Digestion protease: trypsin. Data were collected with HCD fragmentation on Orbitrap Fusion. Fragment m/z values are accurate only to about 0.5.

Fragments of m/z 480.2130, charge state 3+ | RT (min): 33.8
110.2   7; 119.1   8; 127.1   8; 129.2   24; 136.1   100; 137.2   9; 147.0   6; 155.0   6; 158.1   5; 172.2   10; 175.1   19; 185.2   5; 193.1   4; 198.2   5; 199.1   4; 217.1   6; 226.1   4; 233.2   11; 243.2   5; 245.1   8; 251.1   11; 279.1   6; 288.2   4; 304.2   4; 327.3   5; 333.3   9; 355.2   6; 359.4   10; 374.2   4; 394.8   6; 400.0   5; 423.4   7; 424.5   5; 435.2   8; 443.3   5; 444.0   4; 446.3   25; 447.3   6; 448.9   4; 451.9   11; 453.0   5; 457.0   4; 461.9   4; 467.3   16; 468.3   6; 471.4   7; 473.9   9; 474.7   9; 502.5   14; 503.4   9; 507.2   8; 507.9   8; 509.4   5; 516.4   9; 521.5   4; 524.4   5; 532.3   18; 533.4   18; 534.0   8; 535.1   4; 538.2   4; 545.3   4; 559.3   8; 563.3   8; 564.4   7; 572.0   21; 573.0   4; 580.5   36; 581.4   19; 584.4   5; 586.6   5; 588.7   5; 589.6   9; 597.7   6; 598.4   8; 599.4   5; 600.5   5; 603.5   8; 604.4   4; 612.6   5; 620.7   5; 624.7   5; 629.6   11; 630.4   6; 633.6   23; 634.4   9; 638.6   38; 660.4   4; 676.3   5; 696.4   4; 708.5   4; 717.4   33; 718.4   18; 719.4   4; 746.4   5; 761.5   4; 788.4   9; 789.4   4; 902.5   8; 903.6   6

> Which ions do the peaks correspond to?
175.1 y1 +R
304.2 y2 +E
467.3 y3 +Y
580.5 y4 +L
717.4 y5 +H
359.4 y5(2+)
788.4 y6 +A
394.8 y6(2+)
902.5 y7 +N
451.9 y7(2+)
516.4 y8(2+) +E
638.6 y10(2+) +DE
279.1 b2 +YD
563.3 y4-NH3
572.0 y9-H2O(2+)
559.3 b9-H2O(2+)
251.1 a2
110.2 H immonium
136.1 Y immonium
468.3 y3 13C
718.4 y5 13C
789.4 y6 13C

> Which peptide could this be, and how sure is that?
YDEENAHLYER
Match confidence: high

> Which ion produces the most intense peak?
It is Y immonium at m/z 136.1: the immonium ion of tyrosine.

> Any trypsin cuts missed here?
None present.

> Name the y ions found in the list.
y1, y2, y3, y4, y5, y6, y7, y8 and y10.